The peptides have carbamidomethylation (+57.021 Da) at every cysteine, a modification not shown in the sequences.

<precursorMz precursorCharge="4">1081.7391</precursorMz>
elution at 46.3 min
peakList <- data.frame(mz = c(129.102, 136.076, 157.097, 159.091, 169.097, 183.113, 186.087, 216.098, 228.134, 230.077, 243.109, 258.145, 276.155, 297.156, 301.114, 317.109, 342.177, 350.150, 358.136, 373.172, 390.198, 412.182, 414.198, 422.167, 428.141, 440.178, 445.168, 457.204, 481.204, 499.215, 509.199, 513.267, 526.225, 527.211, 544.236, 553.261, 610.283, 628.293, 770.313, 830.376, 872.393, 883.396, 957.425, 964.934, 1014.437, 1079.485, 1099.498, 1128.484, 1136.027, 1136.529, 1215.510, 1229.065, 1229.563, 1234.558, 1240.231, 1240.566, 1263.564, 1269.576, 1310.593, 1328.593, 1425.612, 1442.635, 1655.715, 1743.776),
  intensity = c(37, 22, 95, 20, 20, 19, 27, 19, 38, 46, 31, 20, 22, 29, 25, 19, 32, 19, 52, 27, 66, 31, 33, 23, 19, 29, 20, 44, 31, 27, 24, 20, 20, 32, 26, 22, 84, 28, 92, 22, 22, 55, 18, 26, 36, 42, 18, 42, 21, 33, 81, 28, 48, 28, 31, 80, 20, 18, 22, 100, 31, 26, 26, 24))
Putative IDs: not identified
Observed mass: 4322.927 Da

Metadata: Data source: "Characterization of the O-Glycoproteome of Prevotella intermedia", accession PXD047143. Sample: Prevotella intermedia ATCC 25611 = DSM 20706. Recorded for this sample: strain: ATCC 25611. The peptides result from digestion with trypsin. The mass spectrometer used for acquisition was Orbitrap Fusion Lumos.